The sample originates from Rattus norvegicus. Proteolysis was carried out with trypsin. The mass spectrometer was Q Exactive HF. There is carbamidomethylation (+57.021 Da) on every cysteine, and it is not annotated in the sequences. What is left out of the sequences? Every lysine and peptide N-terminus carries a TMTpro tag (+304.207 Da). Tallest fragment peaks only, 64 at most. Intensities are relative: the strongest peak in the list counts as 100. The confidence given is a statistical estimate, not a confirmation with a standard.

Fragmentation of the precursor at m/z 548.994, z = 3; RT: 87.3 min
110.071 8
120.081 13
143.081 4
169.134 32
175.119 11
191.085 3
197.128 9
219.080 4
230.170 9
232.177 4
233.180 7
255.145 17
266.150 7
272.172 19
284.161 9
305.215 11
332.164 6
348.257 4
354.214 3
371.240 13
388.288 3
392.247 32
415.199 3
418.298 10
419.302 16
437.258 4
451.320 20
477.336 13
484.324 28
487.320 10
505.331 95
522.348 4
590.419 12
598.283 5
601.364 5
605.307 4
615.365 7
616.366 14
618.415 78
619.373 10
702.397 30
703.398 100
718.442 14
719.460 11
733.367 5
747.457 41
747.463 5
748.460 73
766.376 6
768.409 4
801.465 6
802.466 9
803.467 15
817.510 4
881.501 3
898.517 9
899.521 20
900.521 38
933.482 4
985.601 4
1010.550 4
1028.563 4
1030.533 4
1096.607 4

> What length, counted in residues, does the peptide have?
12 residues in total.

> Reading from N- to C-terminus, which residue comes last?
Arginine, symbol R.

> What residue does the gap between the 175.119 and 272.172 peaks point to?
The gap comes to 97.053. The residue that fits is proline (P), residue mass 97.053.

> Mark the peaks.
175.119 -> y1 +R, 272.172 -> y2 +P, 371.240 -> y3 +V, 484.324 -> y4 +I, 615.365 -> y5 +M, 702.397 -> y6 +S, 801.465 -> y7 +V, 898.517 -> y8 +P, 392.247 -> b1 +S, 505.331 -> b2 +L, 618.415 -> b3 +I, 747.457 -> b4 +E, 255.145 -> y2-NH3, 354.214 -> y3-NH3, 487.320 -> b2-H2O, 477.336 -> a2, 590.419 -> a3, 719.460 -> a4, 169.134 -> internal PV-CO, 191.085 -> internal SM-CO, 197.128 -> internal PV, 219.080 -> internal SM, 266.150 -> internal PVS-H2O, 284.161 -> internal PVS, 332.164 -> internal SMI, 415.199 -> internal PVSM, 305.215 -> tag ion

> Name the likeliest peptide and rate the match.
- SLIEPVSMIVPR (99%)

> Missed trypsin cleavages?
Zero.